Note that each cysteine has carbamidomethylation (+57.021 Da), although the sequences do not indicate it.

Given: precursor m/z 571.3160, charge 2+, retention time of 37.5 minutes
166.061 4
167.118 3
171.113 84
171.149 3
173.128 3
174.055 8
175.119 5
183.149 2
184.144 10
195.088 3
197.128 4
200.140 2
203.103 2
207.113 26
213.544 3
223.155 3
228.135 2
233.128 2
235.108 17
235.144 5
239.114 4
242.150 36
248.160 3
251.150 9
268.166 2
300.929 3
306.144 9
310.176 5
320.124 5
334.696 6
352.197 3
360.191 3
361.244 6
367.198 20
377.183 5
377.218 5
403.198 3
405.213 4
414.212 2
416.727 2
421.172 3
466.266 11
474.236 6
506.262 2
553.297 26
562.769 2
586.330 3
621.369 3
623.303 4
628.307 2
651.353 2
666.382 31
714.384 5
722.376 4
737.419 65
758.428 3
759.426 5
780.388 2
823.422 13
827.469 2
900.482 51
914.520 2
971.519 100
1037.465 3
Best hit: AVAYALSVGYK
Confidence in the match: near certain, 99%
Calculated mass: 1140.6179 Da | Intensity explained: 72% | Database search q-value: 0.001 | Observed mass: 1140.617 Da | Order taken from the database: A1-V2, Y10-K11
Matched peaks: y9 = 971.519, b2 = 171.113, y7 = 737.419, y8 = 900.482, b3 = 242.150, y6 = 666.382, y5 = 553.297, int AY-28 = 207.113, y3 = 367.198, int AY = 235.108, y4 = 466.266, int AYA = 306.144, y2 = 310.176, a4 = 377.218, b4 = 405.213

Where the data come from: Sample conditions: organism: Botrytis cinerea; strain: B05.10; material: mycelium; genotype: wild type; medium: YEPD; extract: anti-lactyllysine enriched tryptic peptides. The proteins underwent trypsin digestion. Precursors were fragmented using HCD; instrument: Q Exactive HF.